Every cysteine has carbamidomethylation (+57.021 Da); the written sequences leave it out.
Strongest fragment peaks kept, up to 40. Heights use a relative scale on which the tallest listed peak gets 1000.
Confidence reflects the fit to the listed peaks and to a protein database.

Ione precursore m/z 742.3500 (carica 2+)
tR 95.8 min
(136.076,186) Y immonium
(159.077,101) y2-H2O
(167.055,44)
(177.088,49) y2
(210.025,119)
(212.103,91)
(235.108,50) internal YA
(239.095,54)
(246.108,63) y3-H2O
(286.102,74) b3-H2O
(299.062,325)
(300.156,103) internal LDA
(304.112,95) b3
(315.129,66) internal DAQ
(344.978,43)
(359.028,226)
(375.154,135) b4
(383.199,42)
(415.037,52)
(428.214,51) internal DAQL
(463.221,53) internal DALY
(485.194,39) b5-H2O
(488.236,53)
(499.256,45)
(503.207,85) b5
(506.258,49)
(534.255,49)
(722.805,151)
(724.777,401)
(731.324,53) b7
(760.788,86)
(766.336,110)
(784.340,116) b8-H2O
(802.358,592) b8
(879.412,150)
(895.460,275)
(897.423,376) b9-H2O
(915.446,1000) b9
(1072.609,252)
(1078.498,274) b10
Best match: STDAQLDALYAASAS, probability 0.99
Elemental formula: C62H98N16O26; Theoretical neutral mass: 1482.6838 Da; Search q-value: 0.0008; Source protein: Uncharacterized protein (CHLRE_09g405500v5, A0A2K3DF70); Protein positions: 76-90; Neutral mass: 1482.685 Da; Specificity: one end was not made by the enzyme; Order not fixed by the main ion series: S1-D3, L6-D7, A11-S13, A14-S15

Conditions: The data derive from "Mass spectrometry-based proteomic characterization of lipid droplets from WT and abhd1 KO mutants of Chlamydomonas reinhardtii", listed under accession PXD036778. Organism(s): Chlamydomonas reinhardtii. Recorded for this sample: material: isolated lipid droplets; treatment: nitrogen starvation; genotype: abhd1-1 knockout. The digestion used trypsin. Instrument = Q Exactive HF.